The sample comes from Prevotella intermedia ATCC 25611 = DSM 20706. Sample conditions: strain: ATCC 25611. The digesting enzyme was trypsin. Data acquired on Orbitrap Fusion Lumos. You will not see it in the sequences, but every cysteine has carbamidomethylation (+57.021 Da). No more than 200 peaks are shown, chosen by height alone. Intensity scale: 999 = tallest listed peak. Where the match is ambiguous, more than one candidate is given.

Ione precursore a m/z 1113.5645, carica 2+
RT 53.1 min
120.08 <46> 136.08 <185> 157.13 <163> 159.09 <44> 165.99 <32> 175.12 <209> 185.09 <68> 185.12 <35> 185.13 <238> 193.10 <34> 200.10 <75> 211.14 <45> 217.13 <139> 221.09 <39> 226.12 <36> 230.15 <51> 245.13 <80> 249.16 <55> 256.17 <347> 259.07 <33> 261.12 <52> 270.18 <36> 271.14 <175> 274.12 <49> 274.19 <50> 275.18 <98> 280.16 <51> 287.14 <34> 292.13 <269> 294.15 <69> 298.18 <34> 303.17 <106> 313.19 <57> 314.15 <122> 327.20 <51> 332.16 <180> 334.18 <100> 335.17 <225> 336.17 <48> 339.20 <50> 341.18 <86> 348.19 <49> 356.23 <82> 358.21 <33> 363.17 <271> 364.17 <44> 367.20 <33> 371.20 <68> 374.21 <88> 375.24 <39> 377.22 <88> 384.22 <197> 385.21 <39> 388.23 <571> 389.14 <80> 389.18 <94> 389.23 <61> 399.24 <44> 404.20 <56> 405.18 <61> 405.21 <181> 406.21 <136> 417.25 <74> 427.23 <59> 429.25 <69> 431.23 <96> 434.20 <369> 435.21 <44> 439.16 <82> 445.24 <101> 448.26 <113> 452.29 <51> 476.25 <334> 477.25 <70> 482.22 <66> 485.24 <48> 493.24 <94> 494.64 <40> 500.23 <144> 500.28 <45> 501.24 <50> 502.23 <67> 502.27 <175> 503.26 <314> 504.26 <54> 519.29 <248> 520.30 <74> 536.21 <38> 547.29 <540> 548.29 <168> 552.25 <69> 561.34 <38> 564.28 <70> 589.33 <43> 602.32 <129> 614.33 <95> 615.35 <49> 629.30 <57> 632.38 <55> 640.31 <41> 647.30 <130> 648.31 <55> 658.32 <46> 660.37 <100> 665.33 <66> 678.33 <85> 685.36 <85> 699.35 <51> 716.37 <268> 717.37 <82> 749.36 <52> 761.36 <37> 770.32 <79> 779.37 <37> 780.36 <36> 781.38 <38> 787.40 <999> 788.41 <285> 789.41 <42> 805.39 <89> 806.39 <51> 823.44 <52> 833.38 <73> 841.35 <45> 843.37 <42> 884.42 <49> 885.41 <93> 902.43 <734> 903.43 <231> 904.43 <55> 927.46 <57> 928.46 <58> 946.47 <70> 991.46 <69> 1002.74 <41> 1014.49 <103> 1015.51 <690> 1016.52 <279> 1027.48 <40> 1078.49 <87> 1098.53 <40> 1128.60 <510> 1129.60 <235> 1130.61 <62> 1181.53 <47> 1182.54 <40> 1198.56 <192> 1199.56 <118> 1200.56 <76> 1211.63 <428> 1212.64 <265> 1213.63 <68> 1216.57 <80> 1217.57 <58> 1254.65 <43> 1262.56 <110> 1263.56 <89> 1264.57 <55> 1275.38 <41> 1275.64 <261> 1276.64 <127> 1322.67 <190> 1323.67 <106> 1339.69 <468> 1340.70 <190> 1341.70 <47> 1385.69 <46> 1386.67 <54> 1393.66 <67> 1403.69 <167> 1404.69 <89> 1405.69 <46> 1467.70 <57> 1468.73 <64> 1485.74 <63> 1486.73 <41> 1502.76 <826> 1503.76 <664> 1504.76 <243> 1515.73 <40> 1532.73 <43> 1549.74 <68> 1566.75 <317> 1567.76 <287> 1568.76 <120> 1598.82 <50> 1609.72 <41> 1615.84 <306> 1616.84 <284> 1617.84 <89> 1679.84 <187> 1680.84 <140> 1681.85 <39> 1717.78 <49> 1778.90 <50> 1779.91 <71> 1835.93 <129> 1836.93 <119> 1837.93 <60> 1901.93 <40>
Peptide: AIAAGYIYQM(ox)LLDANVDNVR (secure, 99%)
Calculated monoisotopic mass: 2225.1151 Da; Cleavages seen: 18 of 19; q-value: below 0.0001; Measured neutral mass: 2225.114 Da; Order taken from the database: A1-I2
Matched peaks: immonium Y = 136.08, a2 = 157.13, y1 = 175.12, b2 = 185.13, int. GY-CO = 193.10, int. AAG = 200.10, int. GY = 221.09, b3 = 256.17, int. M(ox)L = 261.12, y2 = 274.19, int. YQ = 292.13, int. IAAG = 313.19, b4 = 327.20, int. GYI = 334.18, a5 = 356.23, int. AAGY = 363.17, int. AAGY isotope = 364.17, y3-NH3 = 371.20, int. M(ox)LL = 374.21, b5 = 384.22, y3 = 388.23, int. QM(ox)L = 389.18, y3 isotope = 389.23, int. IYQ = 405.21, int. YQM(ox) = 439.16, y4-H2O = 485.24, int. QM(ox)LL = 502.27, y4 = 503.26, y4 isotope = 504.26, a6 = 519.29, a6 isotope = 520.30, b6 = 547.29, b6 isotope = 548.29, int. IYQM(ox) = 552.25, y5 = 602.32, a7 = 632.38, b7 = 660.37, y6-NH3 = 699.35, y6 = 716.37, y6 isotope = 717.37, y7 = 787.40, y7 isotope = 788.41, y7 2nd isotope = 789.41, b8 = 823.44, y8-H2O = 884.42, y8-NH3 = 885.41, y8 = 902.43, y8 isotope = 903.43, y8 2nd isotope = 904.43, y9 = 1015.51, y9 isotope = 1016.52, b10 = 1098.53, y10 = 1128.60, y10 isotope = 1129.60, y10 2nd isotope = 1130.61, y11-CH4SO = 1211.63, y11-CH4SO isotope = 1212.64, y11 = 1275.64, y11 isotope = 1276.64, y12-CH4SO = 1339.69, y12-CH4SO isotope = 1340.70, y12-CH4SO 2nd isotope = 1341.70, y12-H2O = 1385.69, y12-NH3 = 1386.67, y12 = 1403.69, y12 isotope = 1404.69, y12 2nd isotope = 1405.69, y13-CH4SO = 1502.76, y13-CH4SO isotope = 1503.76, y13-CH4SO 2nd isotope = 1504.76, y13-NH3 = 1549.74, y13 = 1566.75, y13 isotope = 1567.76, y13 2nd isotope = 1568.76, y14-CH4SO = 1615.84, y14-CH4SO isotope = 1616.84, y14-CH4SO 2nd isotope = 1617.84, y14 = 1679.84, y14 isotope = 1680.84, y14 2nd isotope = 1681.85, y15-CH4SO = 1778.90, y15-CH4SO isotope = 1779.91, y16-CH4SO = 1835.93, y16-CH4SO isotope = 1836.93, y16-CH4SO 2nd isotope = 1837.93